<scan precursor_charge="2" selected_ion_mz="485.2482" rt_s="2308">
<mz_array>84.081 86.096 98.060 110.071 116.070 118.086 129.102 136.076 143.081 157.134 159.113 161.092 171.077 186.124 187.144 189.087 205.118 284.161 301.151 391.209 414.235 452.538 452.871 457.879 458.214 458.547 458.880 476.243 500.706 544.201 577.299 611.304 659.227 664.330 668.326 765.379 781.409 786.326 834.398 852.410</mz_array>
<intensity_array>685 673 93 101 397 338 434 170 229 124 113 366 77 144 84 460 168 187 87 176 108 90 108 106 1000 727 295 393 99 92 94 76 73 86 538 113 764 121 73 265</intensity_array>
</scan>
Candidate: STLGKDYSV, 99%
PTMs: none
Molecular formula: C42H68N10O16
Precursor error: +0.4 ppm
Cleavages seen: 5 of 8
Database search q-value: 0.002
Organism: Homo sapiens
Observed mass: 968.482 Da
Order taken from the database: S1-T2, K5-Y7
Fragment assignments: 118.09: y1 | 205.12: y2 | 611.30: y5 | 668.33: y6 | 781.41: y7 | 391.21: y7++ | 189.09: b2 | 765.38: b7 | 852.41: b8 | 171.08: b2-H2O | 284.16: b3-H2O | 834.40: b8-H2O | 161.09: a2 | 476.24: p-H2O++ | 186.12: internal-GK | 301.15: internal-GKD | 414.24: internal-LGKD | 84.08: immonium K-NH3 | 86.10: immonium L/I | 136.08: immonium Y

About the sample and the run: Source organism: Homo sapiens. The sample: run type: fraction series; strain: SK-N-MC expressing HLA-A*02:01; material: cells; health: Ewing sarcoma; treatment: interferon gamma; dose: 100 IU/mL; time: 24 h; extract: HLA class I peptides (bb7.2 immunoprecipitation); fraction: 3. No protease was added before measurement. The mass spectrometer used was Orbitrap Fusion, with HCD as the fragmentation method.